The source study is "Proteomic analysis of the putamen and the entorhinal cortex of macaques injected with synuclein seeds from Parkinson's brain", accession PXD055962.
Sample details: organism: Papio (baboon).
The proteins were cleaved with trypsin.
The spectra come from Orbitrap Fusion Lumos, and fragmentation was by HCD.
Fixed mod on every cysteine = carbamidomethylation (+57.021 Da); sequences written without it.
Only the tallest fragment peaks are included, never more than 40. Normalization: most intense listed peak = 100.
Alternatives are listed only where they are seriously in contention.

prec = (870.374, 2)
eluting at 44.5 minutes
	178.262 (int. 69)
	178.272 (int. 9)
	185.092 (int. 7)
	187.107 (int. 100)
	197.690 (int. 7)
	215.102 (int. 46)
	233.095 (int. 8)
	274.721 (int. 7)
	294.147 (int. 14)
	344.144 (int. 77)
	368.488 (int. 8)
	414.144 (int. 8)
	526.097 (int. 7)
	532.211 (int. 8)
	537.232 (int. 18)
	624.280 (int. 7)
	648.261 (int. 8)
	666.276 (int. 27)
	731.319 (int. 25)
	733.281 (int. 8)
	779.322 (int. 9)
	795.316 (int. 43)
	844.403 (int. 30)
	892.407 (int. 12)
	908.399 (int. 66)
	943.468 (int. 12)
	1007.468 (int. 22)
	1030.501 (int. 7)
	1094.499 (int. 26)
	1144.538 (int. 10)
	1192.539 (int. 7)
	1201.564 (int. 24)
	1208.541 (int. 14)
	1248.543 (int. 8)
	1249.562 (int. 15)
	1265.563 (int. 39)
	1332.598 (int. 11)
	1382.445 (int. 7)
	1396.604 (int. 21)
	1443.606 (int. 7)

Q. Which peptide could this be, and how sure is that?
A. {"DVEMGNSVIEENEM[+15.9949]K": "99%"}

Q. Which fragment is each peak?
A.
- a2, 187.11
- b2, 215.10
- y2, 294.15
- b3, 344.14
- b5, 532.21
- y4, 537.23
- y11-H2O++, 624.28
- y5-H2O, 648.26
- y5, 666.28
- y6-CH4SO, 731.32
- b7, 733.28
- y6, 795.32
- y7-CH4SO, 844.40
- y7, 908.40
- y8-CH4SO, 943.47
- y8, 1007.47
- y9-CH4SO, 1030.50
- y9, 1094.50
- y10-CH4SO, 1144.54
- y11-CH4SO, 1201.56
- y10, 1208.54
- y11-NH3, 1248.54
- y11, 1265.56
- y12-CH4SO, 1332.60
- y12, 1396.60

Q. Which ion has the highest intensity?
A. m/z 187.107 corresponds to a2, i.e. the first 2 residues (DV), charge 1+, minus CO.

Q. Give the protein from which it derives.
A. Amino acid transporter (SLC1A3, A0A2I3LY38, Papio anubis), residues 506 to 520.

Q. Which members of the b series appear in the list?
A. b2, b3, b5 and b7.